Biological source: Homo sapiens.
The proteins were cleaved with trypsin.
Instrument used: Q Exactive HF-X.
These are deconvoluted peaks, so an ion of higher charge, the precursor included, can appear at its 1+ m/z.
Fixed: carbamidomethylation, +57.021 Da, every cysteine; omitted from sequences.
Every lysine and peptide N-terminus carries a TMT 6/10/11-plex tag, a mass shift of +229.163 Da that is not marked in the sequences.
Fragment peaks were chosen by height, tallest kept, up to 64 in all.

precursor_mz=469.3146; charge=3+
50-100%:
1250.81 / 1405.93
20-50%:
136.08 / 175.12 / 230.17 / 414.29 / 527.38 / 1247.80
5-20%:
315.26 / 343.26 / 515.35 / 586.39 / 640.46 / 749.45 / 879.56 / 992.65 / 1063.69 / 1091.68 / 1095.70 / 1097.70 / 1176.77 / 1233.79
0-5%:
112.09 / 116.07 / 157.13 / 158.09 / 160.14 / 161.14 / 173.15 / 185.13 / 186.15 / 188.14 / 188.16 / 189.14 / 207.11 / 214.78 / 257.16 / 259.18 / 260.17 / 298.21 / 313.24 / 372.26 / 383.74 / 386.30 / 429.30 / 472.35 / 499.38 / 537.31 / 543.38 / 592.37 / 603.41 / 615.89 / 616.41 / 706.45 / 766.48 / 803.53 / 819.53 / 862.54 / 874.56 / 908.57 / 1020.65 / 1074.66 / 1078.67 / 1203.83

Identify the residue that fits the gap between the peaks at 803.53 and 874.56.
The residue mass of alanine (A) is 71.04, which matches the gap of 71.03.

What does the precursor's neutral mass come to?
Result 1404.922 Da; calc: (m/z − 1.00728) × 3.

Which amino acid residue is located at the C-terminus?
Residue: arginine (R).

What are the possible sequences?
#1 LAILYAKR (very high)

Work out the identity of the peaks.
imm(R-NH3) = 112.09, imm(Y) = 136.08, internal AI-CO = 157.13, y1-NH3 = 158.09, y1 = 175.12, internal AI = 185.13, tag ion = 230.17, internal AIL = 298.21, a1 = 315.26, b1 = 343.26, y4++ = 383.74, a2 = 386.30, b2 = 414.29, internal AK = 429.30, a3 = 499.38, y2-NH3 = 515.35, b3 = 527.38, y3-NH3 = 586.39, internal YAK = 592.37, y3 = 603.41, b7++ = 616.41, b4 = 640.46, y4-NH3 = 749.45, y4 = 766.48, b5 = 803.53, y5-NH3 = 862.54, b6 = 874.56, y5 = 879.56, y6 = 992.65, y7 = 1063.69, p = 1405.93